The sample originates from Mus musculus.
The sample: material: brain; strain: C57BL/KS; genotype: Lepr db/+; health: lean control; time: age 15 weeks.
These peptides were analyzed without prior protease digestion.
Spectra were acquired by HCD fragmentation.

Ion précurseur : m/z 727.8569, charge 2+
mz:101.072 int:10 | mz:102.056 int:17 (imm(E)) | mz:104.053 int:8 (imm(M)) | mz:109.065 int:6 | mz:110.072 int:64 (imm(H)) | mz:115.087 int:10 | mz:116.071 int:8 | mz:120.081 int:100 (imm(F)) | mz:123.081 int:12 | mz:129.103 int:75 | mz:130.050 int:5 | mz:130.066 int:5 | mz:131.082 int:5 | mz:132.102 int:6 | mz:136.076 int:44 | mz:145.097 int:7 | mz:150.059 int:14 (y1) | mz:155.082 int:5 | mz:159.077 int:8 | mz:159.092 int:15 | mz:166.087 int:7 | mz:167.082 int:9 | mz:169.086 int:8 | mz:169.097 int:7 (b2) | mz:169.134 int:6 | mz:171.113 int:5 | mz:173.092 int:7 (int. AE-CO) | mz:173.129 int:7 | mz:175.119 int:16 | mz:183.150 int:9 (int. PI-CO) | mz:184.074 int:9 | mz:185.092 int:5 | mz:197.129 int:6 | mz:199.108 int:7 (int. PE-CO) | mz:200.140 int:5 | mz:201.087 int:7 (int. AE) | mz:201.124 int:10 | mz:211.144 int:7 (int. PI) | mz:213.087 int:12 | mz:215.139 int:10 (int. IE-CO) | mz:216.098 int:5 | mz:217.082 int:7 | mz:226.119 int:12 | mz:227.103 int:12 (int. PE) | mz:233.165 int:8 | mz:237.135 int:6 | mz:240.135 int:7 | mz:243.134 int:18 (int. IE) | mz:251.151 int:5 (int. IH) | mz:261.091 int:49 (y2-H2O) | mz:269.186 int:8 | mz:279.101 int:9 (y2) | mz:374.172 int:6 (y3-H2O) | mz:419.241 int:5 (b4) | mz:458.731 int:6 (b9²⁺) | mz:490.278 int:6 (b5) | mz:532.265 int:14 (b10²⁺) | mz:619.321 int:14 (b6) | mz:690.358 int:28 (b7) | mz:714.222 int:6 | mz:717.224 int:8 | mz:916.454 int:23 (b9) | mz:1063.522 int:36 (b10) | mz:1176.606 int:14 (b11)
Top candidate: APIHAEAPEFIEM (99%)
Formula: C66H99N15O20S | Calculated mass: 1453.6912 Da | Bonds covered: 9 of 12 | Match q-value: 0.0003 | Protein match: ATP synthase F(1) complex catalytic subunit beta, mitochondrial (Atp5f1b, P56480) | Organism: Mus musculus | Precursor neutral mass: 1453.699 Da | Residues whose order the peaks leave open: A1-P2, I3-H4, P8-E9